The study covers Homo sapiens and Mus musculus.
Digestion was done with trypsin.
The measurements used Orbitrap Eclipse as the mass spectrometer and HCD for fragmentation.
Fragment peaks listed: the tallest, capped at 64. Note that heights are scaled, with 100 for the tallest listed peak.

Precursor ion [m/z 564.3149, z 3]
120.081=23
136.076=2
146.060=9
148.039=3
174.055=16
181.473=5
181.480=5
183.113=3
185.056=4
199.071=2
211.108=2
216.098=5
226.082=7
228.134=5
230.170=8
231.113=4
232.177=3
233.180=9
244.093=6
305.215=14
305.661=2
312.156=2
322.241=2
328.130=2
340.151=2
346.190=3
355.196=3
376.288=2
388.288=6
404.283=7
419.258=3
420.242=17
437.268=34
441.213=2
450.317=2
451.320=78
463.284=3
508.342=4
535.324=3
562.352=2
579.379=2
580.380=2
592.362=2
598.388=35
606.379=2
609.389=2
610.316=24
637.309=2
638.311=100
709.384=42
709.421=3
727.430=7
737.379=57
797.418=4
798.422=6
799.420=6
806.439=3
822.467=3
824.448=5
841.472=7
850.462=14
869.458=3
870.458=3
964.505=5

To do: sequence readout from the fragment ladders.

Neutral mass 1689.923 Da (precursor m/z 564.3149, 3+).

y series read C-terminus first; origin at water plus a proton (19.018):
y1 451.320: +432.302 = K(+304.21)
y2 598.388: +147.068 = F
y3 727.430: +129.042 = E
y4 841.472: +114.042 = N
From the final y ion to the full peptide (MH+): 849.46 = an unread stretch

b ladder from the N-terminus, baseline proton = 1.007:
b1 420.242: +419.235 = D with the terminal +304.21
b(n) 638.311: +218.069 = a gap consistent with A + M(+15.99), or M + S
b(n) 737.379: +99.068 = V
b(n) 850.462: +113.083 = L/I
b(n) 964.505: +114.043 = N
What is left from the last b ion to MH+ less water: 708.41 = an unread stretch

These singly charged ions give only part of the sequence: (+304.21)-D[gap 218.069]VLNEFK(+304.21). Leu and Ile weigh the same, so both are written L.

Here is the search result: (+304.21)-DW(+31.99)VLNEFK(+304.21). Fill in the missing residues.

W(+31.99) accounts for the 218.069 gap (calc. 218.069).
Total: 1689.922 Da calculated, 1689.923 Da from the precursor.

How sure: 90%
Fragment ions:
ion	m/z
imm(F)	120.081
internal-NE-CO	216.098
internal-NE-H2O	226.082
internal-LN	228.134
internal-NE	244.093
whole tag	305.215
b1	420.242
y1	451.320
y2-H2O	580.380
y2	598.388
a2	610.316
b2	638.311
a3	709.384
y3-H2O	709.421
y3	727.430
b3	737.379
a4	822.467
y4-NH3	824.448
y4	841.472
b4	850.462
b5	964.505